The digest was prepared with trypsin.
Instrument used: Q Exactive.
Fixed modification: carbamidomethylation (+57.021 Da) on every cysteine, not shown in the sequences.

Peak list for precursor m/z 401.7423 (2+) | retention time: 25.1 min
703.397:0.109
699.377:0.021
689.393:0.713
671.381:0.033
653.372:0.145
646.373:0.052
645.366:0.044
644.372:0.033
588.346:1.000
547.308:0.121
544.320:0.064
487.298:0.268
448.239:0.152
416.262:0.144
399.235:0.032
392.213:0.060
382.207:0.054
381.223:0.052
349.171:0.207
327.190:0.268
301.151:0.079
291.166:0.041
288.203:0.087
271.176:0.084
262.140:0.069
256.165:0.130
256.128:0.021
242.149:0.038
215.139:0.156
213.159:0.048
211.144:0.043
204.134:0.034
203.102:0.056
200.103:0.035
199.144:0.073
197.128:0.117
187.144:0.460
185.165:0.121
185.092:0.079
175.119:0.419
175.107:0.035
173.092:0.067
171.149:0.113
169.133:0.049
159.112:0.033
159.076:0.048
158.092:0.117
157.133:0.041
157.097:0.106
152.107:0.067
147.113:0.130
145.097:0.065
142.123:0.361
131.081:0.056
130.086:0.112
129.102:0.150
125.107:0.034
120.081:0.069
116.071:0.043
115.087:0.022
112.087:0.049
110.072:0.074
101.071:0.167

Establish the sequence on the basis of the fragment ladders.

A precursor at m/z 401.7423 with charge 2+ means a neutral mass of 801.470 Da.

y ions read from the C-terminal end; the starting point is water plus a proton (19.018):
y1 175.119: +156.101 = R
y2 288.203: +113.084 = L/I
y3 416.262: +128.059 = Q
y4 487.298: +71.036 = A
y5 588.346: +101.048 = T
y6 689.393: +101.047 = T
From the last y ion to the whole peptide (MH+): 113.08 = L/I

The matching peptide is ITTAQLR; 801.471 Da is its calculated mass. The mass differences alone cannot distinguish L from I.

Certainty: high
Identified fragments:
101.07: Q immonium
112.09: R-NH3 immonium
145.10: internal TA-CO
158.09: y1-NH3+
173.09: internal TA
175.11: internal TT-CO
175.12: y1+
185.09: internal TT-H2O
187.14: a2+
197.13: b2-H2O+
200.10: internal AQ
203.10: internal TT
215.14: b2+
242.15: internal QL
271.18: y2-NH3+
288.20: y2+
301.15: internal TAQ
399.24: y3-NH3+
416.26: y3+
487.30: y4+
588.35: y5+
671.38: y6-H2O+
689.39: y6+